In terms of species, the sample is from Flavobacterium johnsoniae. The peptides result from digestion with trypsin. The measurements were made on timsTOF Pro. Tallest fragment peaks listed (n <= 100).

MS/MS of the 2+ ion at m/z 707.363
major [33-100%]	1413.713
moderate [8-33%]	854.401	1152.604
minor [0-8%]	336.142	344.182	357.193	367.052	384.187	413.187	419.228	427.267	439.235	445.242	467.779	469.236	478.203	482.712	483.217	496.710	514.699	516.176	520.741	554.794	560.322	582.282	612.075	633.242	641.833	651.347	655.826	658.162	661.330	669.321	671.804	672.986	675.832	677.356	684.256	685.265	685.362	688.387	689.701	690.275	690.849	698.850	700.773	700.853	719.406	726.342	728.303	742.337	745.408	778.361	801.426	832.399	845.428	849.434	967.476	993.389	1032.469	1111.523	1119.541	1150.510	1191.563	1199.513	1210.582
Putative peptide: NFK[+57.0215]IQGSYNTGK - 90%
Modifications: carbamidomethylation on K3 | Theoretical neutral mass: 1412.7048 Da | Matched intensity: 68% | Bonds covered: 8 of 11 | Precursor neutral mass: 1412.711 Da | Residues whose order the peaks leave open: N1-F2, N9-T10, G11-K12
Ion assignments: y4 (419.228) | y5 (582.282) | y6 (669.321) | y7 (726.342) | y8 (854.401) | y9 (967.476) | y10 (1152.604) | b4 (560.322) | b5 (688.387) | b6 (745.408) | b10 (1210.582) | y11-17^2+ (641.833) | prec-17^2+ (698.850) | prec (1413.713) | int K[+57.0215]IQ (427.267)